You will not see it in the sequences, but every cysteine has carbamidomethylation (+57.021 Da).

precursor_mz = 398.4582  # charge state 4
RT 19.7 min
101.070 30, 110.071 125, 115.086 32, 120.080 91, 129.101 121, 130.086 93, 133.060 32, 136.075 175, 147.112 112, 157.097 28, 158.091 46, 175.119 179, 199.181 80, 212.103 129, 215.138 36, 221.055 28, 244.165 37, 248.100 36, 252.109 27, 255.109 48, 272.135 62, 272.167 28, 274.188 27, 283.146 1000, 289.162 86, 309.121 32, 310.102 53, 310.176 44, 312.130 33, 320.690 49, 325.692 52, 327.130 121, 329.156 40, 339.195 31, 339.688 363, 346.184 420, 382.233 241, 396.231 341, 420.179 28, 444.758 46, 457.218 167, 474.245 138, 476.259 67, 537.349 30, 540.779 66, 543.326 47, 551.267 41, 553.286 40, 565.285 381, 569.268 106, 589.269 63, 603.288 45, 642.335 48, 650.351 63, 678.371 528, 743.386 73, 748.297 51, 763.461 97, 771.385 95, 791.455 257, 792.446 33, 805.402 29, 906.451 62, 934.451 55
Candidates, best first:
1) HGRVDIIPNDQGNR	very strong, 99%
Precursor error: +0.9 ppm
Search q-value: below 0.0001
Precursor neutral mass: 1589.804 Da
Order taken from the database: H1-D5
What each peak is:
| m/z | ion |
|---|---|
| 175.119 | y_1 |
| 289.162 | y_2 |
| 346.184 | y_3 |
| 474.245 | y_4 |
| 589.269 | y_5 |
| 565.285 | b_5 |
| 283.146 | b_5²⁺ |
| 678.371 | b_6 |
| 339.688 | b_6²⁺ |
| 791.455 | b_7 |
| 396.231 | b_7²⁺ |
| 444.758 | b_8²⁺ |
| 158.091 | y_1-NH3 |
| 272.135 | y_2-NH3 |
| 329.156 | y_3-NH3 |
| 457.218 | y_4-NH3 |
| 763.461 | a_7 |
| 212.103 | PN internal |
| 327.130 | PND internal |
| 101.070 | Imm-Q |
| 110.071 | Imm-H |

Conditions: This sample is of Toxoplasma gondii ME49 origin. Enzyme used for proteolysis: trypsin. Instrument for these spectra: Orbitrap Eclipse.